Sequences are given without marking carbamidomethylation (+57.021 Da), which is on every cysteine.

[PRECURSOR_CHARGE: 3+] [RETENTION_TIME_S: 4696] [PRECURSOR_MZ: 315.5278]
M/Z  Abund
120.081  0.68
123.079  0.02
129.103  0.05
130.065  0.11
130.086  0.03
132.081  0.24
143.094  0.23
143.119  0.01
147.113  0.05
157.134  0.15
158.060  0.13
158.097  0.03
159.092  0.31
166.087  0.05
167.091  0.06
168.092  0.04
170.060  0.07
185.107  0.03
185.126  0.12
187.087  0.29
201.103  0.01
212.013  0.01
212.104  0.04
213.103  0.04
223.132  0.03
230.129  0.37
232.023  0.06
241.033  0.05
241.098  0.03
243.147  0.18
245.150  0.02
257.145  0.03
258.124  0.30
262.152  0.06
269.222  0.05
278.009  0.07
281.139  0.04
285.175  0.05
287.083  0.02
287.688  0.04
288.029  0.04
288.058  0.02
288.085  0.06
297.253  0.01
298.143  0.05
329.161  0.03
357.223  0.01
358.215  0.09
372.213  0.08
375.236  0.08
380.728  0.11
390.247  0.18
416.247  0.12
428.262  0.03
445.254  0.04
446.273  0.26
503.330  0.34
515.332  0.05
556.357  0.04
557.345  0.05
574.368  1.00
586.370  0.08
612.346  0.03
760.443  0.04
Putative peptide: IAWALSRK
Confidence in the match: very strong
Molecular formula: C44H73N13O10 | Calculated mass: 943.5603 Da | Error: +1.3 ppm | Intensity explained: 38% | Bond coverage: 6 of 7 | Protein: Lactoylglutathione lyase (GLO1, Q04760) | Residues: 89-96
Matched peaks:
129.103,y1-H2O
130.086,y1-NH3
147.113,y1
157.134,a2
159.092,immonium W
287.688,y5^2
329.161,int. AWA
357.223,int. LSR
372.213,y6-NH3^2
380.728,y6^2
390.247,y3
416.247,y7^2
428.262,int. ALSR
503.330,y4
556.357,y5-H2O
557.345,y5-NH3
574.368,y5
760.443,y6

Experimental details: Organism: Homo sapiens. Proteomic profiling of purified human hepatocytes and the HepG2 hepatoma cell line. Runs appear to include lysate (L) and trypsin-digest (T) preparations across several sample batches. Proteins were digested with trypsin. Fragmented by HCD.